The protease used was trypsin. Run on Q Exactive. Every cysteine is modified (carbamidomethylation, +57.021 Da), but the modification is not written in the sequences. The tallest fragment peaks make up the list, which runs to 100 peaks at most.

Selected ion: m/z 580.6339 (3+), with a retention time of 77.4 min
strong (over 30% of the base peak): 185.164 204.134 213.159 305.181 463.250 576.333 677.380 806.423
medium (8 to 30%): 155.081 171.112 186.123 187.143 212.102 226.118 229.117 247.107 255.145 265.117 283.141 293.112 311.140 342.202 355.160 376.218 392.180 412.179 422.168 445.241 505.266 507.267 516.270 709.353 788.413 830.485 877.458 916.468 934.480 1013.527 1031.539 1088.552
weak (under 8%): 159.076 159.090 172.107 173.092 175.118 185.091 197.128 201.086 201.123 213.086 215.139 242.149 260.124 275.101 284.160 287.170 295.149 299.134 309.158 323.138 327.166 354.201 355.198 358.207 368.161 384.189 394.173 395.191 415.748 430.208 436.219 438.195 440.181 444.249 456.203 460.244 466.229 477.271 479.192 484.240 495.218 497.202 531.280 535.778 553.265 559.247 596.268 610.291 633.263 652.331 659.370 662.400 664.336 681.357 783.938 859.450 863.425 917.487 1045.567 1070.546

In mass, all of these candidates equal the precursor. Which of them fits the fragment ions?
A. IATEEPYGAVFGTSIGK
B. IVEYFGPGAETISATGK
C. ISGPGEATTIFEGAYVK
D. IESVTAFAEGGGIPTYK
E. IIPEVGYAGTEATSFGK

B, IVEYFGPGAETISATGK.

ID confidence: very high, 99%
Matched peaks: y5+ = 463.250, a2+ = 185.164, y7+ = 677.380, b2+ = 213.159, y3+ = 305.181, y6+ = 576.333, y2+ = 204.134, b3+ = 342.202, y4+ = 376.218, internal-EY-CO = 265.117, internal-GPGA = 283.141, internal-GP = 155.081, internal-TI-CO = 187.143, internal-EY = 293.112, internal-VE = 229.117, internal-PGAE = 355.160, b6+ = 709.353, internal-GPG = 212.102, y9+ = 877.458, internal-PGA = 226.118, internal-EYF-H2O = 422.168, internal-VEY = 392.180, y12+ = 1088.552, y5-H2O+ = 445.241, b4+ = 505.266, y11+ = 1031.539, y11-H2O++ = 507.267, y11-H2O+ = 1013.527, y11++ = 516.270, internal-YF = 311.140, y2-H2O+ = 186.123, b8+ = 863.425, internal-AE = 201.086, internal-IS = 201.123, internal-SA = 159.076, internal-YFG = 368.161, internal-EYF = 440.181, y4-H2O+ = 358.207, y12-H2O+ = 1070.546, internal-TI = 215.139, y3-H2O+ = 287.170, internal-AT = 173.092, y9-H2O+ = 859.450, a6+ = 681.357, b5+ = 652.331, internal-EY-H2O = 275.101, internal-EYFG = 497.202, internal-SAT = 260.124, a4+ = 477.271, y12-H2O++ = 535.778, internal-TI-H2O = 197.128, y7-H2O+ = 659.370